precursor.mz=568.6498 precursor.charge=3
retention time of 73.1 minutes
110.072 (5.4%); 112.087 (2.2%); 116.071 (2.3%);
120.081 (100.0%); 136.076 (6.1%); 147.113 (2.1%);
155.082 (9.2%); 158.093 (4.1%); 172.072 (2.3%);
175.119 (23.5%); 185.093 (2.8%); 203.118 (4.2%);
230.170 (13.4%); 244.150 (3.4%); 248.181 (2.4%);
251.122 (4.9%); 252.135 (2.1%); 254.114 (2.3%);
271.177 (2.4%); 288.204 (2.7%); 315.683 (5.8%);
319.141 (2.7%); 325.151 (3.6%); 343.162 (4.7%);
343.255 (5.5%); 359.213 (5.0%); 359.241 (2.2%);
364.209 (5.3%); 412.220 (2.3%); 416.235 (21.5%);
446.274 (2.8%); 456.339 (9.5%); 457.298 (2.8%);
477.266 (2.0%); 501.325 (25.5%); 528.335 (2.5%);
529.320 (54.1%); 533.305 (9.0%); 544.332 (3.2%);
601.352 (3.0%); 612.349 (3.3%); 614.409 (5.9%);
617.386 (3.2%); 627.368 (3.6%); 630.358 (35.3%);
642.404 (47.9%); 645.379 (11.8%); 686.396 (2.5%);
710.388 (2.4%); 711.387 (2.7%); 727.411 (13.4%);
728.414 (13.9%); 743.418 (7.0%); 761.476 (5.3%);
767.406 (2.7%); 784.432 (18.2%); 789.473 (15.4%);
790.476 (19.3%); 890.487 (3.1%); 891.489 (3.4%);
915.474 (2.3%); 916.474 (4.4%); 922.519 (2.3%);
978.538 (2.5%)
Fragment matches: 175.119 = y1+; 288.204 = y2+; 359.241 = y3+; 446.274 = y4+; 533.305 = y5+; 630.358 = y6+; 315.683 = y6++; 727.411 = y7+; 364.209 = y7++; 784.432 = y8+; 915.474 = y9+; 359.213 = b1+; 416.235 = b2+; 529.320 = b3+; 642.404 = b4+; 789.473 = b5+; 158.093 = y1-NH3+; 271.177 = y2-NH3+; 612.349 = y6-H2O+; 710.388 = y7-NH3+; 767.406 = y8-NH3+; 501.325 = a3+; 614.409 = a4+; 761.476 = a5+; 155.082 = internal GP; 185.093 = internal PS; 252.135 = internal GPP; 343.162 = internal PSSA; 112.087 = R-NH3 immonium; 120.081 = F immonium; 230.170 = whole tag
Likeliest peptide: [TMT6plex]-EGIIFMGPPSSAIR 99%
Modifications: a TMT 6/10/11-plex tag on the N-terminus
Molecular formula: C74[13C]4H127N18[15N]O21S
Error: -0.2 ppm
Matched intensity: 75%
Protein: GM14617p (Mccc1, Q9V9T5)
Protein positions: 123-136
Precursor neutral mass: 1702.928 Da

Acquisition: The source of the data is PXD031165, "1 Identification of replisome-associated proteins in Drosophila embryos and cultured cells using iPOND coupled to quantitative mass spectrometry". The sample was prepared from Drosophila melanogaster. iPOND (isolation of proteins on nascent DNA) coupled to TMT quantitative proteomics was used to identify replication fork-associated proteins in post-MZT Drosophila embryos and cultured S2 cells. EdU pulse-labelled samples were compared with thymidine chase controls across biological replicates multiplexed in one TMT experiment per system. EdU pulse (about 10 min) or thymidine chase (30 min), formaldehyde fixation, click biotinylation, streptavidin capture; trypsin digestion, TMT10plex labelling, MudPIT LC-MS/MS on Exploris 480 (embryos) or Q Exactive HF (S2 cells), Proteome Discoverer search results. Experimental condition: extract: iPOND streptavidin pull-down of EdU-labelled nascent chromatin; multiplexed conditions: EdU pulse and thymidine chase replicates. The proteins underwent trypsin digestion. Fragmentation was carried out by HCD.